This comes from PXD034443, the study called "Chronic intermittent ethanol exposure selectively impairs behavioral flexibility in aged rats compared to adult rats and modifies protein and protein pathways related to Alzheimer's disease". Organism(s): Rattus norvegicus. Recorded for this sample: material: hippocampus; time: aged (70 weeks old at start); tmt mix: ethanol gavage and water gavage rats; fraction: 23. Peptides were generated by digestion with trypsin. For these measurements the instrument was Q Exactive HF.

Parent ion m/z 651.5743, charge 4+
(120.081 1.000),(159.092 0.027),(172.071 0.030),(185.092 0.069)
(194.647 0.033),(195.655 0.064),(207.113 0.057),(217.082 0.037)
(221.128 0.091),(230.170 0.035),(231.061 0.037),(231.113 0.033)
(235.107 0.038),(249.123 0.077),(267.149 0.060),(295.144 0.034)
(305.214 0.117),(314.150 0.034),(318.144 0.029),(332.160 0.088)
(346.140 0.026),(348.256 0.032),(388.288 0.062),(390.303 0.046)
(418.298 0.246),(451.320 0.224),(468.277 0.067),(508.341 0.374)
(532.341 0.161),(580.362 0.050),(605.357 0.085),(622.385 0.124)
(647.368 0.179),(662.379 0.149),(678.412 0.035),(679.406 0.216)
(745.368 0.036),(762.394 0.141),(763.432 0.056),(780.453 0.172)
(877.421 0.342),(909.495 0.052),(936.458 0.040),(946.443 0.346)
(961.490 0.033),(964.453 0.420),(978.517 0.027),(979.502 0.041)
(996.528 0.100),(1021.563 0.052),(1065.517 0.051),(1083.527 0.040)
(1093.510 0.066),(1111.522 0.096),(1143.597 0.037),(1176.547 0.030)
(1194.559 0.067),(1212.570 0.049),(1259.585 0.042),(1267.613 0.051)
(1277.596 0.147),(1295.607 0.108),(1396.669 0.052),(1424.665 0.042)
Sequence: [+304.2071]-INDDDSFTTFFSETGNGK[+304.2071]
How sure: near certain
Mods: a TMTpro tag on the N-terminus and a TMTpro tag on K18
Precursor error: -0.1 ppm
Intensity explained: 82%
Bond coverage: 16 of 17
Precursor neutral mass: 2602.268 Da
Assigned peaks:
y1: 451.32
y2: 508.34
y3: 622.39
y4: 679.41
y5: 780.45
y6: 909.50
y7: 996.53
y8: 1143.60
b1: 418.30
b2: 532.34
b3: 647.37
b4: 762.39
b5: 877.42
b6: 964.45
b7: 1111.52
b8: 1212.57
y3-NH3: 605.36
y4-NH3: 662.38
y5-NH3: 763.43
y7-H2O: 978.52
y7-NH3: 979.50
b4-NH3: 745.37
b6-H2O: 946.44
b8-H2O: 1194.56
b9-H2O: 1295.61
a1: 390.30
a6: 936.46
a7: 1083.53
int. GN: 172.07
int. SF-CO: 207.11
int. SE: 217.08
int. FT-CO: 221.13
int. DD: 231.06
int. FT-H2O: 231.11
int. SF: 235.11
int. FT: 249.12
int. FF-CO: 267.15
int. FF: 295.14
imm(F): 120.08
whole tag: 305.21